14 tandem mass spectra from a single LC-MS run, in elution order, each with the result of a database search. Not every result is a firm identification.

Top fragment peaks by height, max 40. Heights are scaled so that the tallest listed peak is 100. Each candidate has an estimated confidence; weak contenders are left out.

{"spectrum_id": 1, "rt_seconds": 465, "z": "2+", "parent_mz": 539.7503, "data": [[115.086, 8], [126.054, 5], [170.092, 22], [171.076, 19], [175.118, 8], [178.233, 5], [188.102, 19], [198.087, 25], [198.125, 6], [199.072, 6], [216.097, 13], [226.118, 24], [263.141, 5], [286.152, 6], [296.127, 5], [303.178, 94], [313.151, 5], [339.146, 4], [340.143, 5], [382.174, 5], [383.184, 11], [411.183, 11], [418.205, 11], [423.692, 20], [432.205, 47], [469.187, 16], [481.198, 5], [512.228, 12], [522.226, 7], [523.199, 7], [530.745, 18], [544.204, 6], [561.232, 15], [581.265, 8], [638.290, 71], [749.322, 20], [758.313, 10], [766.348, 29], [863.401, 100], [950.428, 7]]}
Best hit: QSPQGYDQR
Confidence in the match: 0.99
Competing matches: -
Fragment matches: 175.118 y1; 188.102 a2; 198.087 b2-H2O; 198.125 int. PQ-CO; 199.072 b2-NH3; 216.097 b2; 226.118 int. PQ; 286.152 y2-NH3; 296.127 b3-NH3; 303.178 y2; 313.151 b3; 418.205 y3; 423.692 y7-NH3++; 432.205 y7++; 530.745 precursor-H2O++; 561.232 int. PQGYD; 581.265 y4; 638.290 y5; 749.322 y6-NH3; 758.313 b7-H2O; 766.348 y6; 863.401 y7; 950.428 y8

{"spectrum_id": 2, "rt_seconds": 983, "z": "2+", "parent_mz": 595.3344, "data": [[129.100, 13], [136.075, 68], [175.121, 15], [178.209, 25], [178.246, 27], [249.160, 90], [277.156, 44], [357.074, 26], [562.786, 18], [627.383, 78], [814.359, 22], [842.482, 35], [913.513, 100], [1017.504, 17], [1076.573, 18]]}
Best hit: IYASQPQLAAK
Confidence in the match: 0.90
Competing matches: -
Fragment matches: 136.075 imm(Y); 249.160 a2; 277.156 b2; 627.383 y6; 842.482 y8; 913.513 y9; 1076.573 y10

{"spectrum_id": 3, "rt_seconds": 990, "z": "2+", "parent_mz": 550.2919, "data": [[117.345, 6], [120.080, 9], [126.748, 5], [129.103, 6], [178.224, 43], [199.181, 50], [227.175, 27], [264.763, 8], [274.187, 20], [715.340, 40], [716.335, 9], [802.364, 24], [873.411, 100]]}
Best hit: LLASPNDDVR
Confidence in the match: 0.90
Competing matches: -
Fragment matches: 199.181 a2; 227.175 b2; 274.187 y2; 715.340 y6; 802.364 y7; 873.411 y8

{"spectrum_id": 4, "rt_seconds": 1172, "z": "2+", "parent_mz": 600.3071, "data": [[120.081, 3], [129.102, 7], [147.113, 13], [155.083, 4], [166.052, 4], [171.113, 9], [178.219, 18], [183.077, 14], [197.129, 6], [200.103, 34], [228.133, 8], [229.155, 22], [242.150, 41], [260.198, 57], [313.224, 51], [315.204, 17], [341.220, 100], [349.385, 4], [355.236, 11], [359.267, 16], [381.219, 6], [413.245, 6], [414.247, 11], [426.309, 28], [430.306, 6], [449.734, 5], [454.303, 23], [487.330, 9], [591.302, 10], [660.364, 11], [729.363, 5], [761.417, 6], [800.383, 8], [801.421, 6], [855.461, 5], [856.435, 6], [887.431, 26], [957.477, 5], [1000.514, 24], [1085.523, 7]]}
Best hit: AQISANYAAYK
Confidence in the match: 0.99
Competing matches: -
Fragment matches: 129.102 y1-H2O; 147.113 y1; 183.077 b2-NH3; 200.103 b2; 381.219 y3; 591.302 precursor-H2O++; 729.363 y6; 800.383 y7; 887.431 y8; 1000.514 y9

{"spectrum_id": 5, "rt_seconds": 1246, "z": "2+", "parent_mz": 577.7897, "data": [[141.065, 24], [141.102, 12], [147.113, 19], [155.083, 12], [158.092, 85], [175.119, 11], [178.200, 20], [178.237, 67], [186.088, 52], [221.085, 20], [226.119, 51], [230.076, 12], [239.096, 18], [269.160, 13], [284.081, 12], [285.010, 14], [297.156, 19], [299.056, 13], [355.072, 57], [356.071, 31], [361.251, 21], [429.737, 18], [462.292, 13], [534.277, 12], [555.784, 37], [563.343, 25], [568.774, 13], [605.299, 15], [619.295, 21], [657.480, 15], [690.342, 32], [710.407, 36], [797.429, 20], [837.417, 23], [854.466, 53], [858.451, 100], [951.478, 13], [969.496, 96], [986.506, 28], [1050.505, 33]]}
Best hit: NADGSFTTTLK
Confidence in the match: 0.99
Competing matches: -
Fragment matches: 147.113 y1; 158.092 a2; 186.088 b2; 361.251 y3; 462.292 y4; 563.343 y5; 568.774 precursor-H2O++; 710.407 y6; 797.429 y7; 854.466 y8; 951.478 y9-H2O; 969.496 y9

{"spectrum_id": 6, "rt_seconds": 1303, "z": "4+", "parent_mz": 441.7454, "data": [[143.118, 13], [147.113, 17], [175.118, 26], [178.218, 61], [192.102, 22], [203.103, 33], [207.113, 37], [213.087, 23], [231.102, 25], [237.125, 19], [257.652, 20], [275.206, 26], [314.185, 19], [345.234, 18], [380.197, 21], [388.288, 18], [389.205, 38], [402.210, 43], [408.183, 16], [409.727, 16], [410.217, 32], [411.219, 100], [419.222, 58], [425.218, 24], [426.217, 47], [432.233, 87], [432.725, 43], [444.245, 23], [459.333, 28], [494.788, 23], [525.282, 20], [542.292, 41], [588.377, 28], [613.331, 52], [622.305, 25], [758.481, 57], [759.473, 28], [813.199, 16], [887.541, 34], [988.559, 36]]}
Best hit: KGQEVAYTEGIEAIKK
Confidence in the match: 0.99
Competing matches: -
Fragment matches: 147.113 y1; 275.206 y2; 314.185 b3; 388.288 y3; 425.218 b4-H2O; 459.333 y4; 494.788 y9++; 542.292 b5; 588.377 y5; 613.331 b6; 758.481 y7; 988.559 y9

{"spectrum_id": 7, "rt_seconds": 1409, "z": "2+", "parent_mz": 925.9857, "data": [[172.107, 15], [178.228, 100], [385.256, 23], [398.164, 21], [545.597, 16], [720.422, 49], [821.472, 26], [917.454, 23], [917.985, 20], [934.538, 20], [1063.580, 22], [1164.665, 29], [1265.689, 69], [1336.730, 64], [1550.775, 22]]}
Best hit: QATDVATTELTPTHPIR
Confidence in the match: 0.90
Competing matches: -
Fragment matches: 172.107 a2; 385.256 y3; 398.164 b4-H2O; 720.422 y6; 821.472 y7; 917.454 precursor-NH3++; 934.538 y8; 1063.580 y9; 1265.689 y11; 1336.730 y12

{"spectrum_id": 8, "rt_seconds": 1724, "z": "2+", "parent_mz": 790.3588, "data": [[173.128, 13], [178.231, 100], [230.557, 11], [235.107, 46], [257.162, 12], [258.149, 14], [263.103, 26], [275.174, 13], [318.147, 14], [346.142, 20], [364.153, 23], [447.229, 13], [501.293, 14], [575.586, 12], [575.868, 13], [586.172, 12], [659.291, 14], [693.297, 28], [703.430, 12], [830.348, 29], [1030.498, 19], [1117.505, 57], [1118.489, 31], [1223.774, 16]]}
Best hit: DFTVSSLHGDMDQK
Confidence in the match: 0.90
Competing matches: -
Fragment matches: 235.107 a2; 257.162 y2-H2O; 258.149 y2-NH3; 263.103 b2; 275.174 y2; 346.142 b3-H2O; 364.153 b3; 693.297 y6; 830.348 y7; 1117.505 y10

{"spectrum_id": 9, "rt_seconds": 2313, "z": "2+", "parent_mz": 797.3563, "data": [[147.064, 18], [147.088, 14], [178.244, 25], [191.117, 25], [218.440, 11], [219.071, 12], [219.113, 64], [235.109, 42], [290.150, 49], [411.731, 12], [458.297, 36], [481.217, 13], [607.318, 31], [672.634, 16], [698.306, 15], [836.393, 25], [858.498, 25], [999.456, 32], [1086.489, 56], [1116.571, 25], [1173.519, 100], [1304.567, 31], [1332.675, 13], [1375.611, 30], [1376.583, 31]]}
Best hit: FAAMSSYNDEGVFR
Confidence in the match: 0.99
Competing matches: -
Fragment matches: 191.117 a2; 219.113 b2; 290.150 b3; 607.318 y5; 836.393 y7; 999.456 y8; 1086.489 y9; 1173.519 y10; 1304.567 y11; 1375.611 y12

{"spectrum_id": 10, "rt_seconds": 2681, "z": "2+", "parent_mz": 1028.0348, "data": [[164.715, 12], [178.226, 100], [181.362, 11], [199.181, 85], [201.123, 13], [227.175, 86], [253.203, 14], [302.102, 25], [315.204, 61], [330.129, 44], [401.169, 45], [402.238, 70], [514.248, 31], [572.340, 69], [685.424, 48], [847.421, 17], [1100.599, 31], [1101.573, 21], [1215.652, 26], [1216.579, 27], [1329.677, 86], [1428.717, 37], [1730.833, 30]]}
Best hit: LIVDDAVNDDNSVIGLSPAK
Confidence in the match: 0.90
Competing matches: -
Fragment matches: 199.181 a2; 201.123 y2-NH3; 227.175 b2; 315.204 y3; 330.129 int. VDD; 401.169 int. VDDA; 402.238 y4; 572.340 y6; 685.424 y7; 1100.599 y11; 1329.677 y13; 1428.717 y14

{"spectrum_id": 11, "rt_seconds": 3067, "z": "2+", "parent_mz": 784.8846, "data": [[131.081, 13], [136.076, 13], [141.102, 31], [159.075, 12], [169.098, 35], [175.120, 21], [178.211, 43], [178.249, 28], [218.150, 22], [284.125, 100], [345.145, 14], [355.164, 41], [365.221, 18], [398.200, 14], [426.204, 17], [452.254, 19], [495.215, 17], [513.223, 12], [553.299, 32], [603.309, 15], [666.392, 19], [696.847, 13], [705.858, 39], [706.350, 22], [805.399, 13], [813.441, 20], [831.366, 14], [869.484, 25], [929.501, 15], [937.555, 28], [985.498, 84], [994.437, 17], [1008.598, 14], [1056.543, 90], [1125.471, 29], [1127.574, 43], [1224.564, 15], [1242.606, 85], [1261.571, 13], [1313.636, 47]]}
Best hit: SAPADAAGDFITSFAK
Confidence in the match: 0.99
Competing matches: -
Fragment matches: 131.081 a2; 141.102 int. AP-CO; 159.075 b2; 169.098 int. AP; 218.150 y2; 284.125 int. PAD; 355.164 int. APAD; 365.221 y3; 452.254 y4; 495.215 b6-H2O; 513.223 b6; 553.299 y5; 666.392 y6; 696.847 y14-H2O++; 705.858 y14++; 813.441 y7; 985.498 y9; 1056.543 y10; 1127.574 y11; 1242.606 y12; 1313.636 y13

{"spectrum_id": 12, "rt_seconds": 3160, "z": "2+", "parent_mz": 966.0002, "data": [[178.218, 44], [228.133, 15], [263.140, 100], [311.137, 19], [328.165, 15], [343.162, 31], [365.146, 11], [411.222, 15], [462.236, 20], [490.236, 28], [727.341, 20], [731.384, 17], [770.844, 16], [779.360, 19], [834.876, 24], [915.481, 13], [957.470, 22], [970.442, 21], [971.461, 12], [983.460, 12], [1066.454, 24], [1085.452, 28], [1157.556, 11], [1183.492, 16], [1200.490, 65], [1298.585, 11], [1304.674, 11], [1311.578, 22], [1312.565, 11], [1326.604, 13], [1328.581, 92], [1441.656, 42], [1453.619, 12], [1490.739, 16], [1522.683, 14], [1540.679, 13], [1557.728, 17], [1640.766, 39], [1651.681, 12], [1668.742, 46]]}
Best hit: QAQLADFELAINQAAEAK
Confidence in the match: 0.60
Competing matches: -
Fragment matches: 311.137 b3-NH3; 328.165 b3; 915.481 y9; 957.470 precursor-NH3++; 1304.674 y12; 1490.739 y14

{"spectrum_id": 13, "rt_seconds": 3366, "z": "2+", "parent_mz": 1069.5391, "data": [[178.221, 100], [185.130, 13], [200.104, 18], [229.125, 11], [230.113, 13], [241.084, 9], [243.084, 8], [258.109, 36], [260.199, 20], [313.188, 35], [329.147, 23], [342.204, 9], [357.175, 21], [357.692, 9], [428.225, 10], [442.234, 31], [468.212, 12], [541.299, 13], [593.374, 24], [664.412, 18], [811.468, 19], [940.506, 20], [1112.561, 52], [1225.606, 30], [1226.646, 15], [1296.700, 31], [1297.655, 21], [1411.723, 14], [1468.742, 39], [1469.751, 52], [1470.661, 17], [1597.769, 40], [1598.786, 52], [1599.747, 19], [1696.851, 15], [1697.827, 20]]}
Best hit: LAQEVEGDALGDEFAGYILK
Confidence in the match: 0.99
Competing matches: -
Fragment matches: 185.130 b2; 200.104 int. AQ; 230.113 int. QE-CO; 258.109 int. QE; 260.199 y2; 313.188 b3; 329.147 int. AQE; 442.234 b4; 541.299 b5; 593.374 y5; 664.412 y6; 811.468 y7; 940.506 y8; 1112.561 y10; 1296.700 y12; 1411.723 y13; 1468.742 y14; 1469.751 y14 isotope; 1597.769 y15; 1696.851 y16

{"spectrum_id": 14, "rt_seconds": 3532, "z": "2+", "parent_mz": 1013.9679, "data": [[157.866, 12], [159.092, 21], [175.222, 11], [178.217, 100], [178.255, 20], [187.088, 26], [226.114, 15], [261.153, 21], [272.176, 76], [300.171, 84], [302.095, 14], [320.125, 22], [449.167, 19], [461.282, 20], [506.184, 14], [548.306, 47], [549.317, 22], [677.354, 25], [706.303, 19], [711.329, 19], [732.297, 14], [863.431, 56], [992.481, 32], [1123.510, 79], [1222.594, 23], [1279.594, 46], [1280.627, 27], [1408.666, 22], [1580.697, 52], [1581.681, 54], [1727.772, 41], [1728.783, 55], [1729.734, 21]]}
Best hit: LWFGDEGVMEWESSLNK
Confidence in the match: 0.99
Competing matches: -
Fragment matches: 159.092 imm(W); 261.153 y2; 272.176 a2; 300.171 b2; 320.125 int. FGD; 449.167 int. FGDE; 461.282 y4; 548.306 y5; 677.354 y6; 863.431 y7; 992.481 y8; 1123.510 y9; 1222.594 y10; 1279.594 y11; 1408.666 y12; 1580.697 y14; 1727.772 y15; 1728.783 y15 isotope

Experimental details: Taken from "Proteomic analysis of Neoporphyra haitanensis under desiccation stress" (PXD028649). The origin of the sample is Pyropia haitanensis. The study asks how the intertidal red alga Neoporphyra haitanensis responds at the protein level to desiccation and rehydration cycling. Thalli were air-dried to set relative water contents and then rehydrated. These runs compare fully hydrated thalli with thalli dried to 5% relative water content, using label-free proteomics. Recorded for this sample: material: thalli; treatment: hydrated (control). Proteins were digested with trypsin. The spectra come from Orbitrap Fusion Lumos, and fragmentation was by HCD.